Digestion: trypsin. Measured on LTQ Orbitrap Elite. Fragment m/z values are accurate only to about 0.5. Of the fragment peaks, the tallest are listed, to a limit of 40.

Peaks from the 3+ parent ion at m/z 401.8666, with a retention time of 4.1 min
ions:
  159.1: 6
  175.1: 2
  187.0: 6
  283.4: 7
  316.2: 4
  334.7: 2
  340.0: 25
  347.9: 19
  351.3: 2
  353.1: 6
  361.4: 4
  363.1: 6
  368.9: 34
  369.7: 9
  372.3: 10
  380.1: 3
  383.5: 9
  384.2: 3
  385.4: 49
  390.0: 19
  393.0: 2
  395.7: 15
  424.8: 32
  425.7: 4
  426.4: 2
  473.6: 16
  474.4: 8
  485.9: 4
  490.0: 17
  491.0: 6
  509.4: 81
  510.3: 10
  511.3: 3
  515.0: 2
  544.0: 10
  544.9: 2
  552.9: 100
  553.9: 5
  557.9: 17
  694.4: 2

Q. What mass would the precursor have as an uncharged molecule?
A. Using (m/z − 1.00728) × 3, the mass is 1202.578 Da.

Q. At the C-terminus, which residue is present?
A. That is arginine (R).

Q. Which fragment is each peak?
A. 552.9: y9++ | 509.4: y8++ | 368.9: y9+++ | 340.0: y8+++ | 347.9: y5++ | 473.6: y7++ | 544.0: y9-H2O++ | 283.4: y4++ | 694.4: y5+ | 175.1: y1+

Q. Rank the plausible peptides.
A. VSAHDESFRR
Reliability: 0.99
Other possibilities: none close